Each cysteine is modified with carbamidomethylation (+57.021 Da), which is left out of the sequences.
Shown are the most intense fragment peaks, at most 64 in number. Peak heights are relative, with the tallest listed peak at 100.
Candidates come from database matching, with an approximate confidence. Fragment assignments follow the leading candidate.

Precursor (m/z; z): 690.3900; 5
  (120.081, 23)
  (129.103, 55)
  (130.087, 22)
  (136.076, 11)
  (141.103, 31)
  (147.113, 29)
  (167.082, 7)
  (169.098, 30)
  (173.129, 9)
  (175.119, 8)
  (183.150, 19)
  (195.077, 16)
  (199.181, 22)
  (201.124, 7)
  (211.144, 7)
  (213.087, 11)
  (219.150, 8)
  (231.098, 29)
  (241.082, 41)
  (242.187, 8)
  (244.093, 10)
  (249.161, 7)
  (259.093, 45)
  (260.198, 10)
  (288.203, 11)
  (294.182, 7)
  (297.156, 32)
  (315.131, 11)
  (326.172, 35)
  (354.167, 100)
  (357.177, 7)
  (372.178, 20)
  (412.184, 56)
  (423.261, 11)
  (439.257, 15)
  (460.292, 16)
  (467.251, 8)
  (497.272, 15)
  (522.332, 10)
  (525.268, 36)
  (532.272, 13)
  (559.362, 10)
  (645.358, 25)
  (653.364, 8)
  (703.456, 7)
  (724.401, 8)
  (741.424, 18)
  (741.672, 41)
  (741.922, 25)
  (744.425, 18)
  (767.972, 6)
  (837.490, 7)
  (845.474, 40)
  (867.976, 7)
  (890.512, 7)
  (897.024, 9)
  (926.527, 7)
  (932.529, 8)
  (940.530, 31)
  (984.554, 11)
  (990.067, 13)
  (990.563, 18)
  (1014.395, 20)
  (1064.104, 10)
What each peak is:
147.113 y1+
260.198 y2+
423.261 y3+
522.332 y4+
703.456 y11++
767.972 y12++
897.024 y14++
940.530 y15++
990.067 y16++
259.093 b2+
372.178 b3+
129.103 y1-H2O+
130.087 y1-NH3+
242.187 y2-H2O+
241.082 b2-H2O+
354.167 b3-H2O+
467.251 b4-H2O+
231.098 a2+
297.156 int(PAQ)
315.131 int(AQD)
357.177 int(QDI)
412.184 int(PAQD)
460.292 int(KALF)
525.268 int(PAQDI)
653.364 int(PAQDIK)
120.081 imm F
136.076 imm Y
990.563 y16++ isotope
Possible peptides:
1. EELLPAQDIKALFVSEEEKKLTRKEVYIK at M+1 (strong, 90%)
Mods: none; Theoretical neutral mass: 3445.9072 Da; Bond coverage: 11 of 28; Protein: Complement factor B (CFB, P00751); Organism: Homo sapiens; Measured neutral mass: 3446.914 Da (M+1 peak); Residues whose order the peaks leave open: L4-F13, K19-E25

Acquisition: Taxon: Homo sapiens. The peptides result from digestion with trypsin. Fragmentation used: HCD.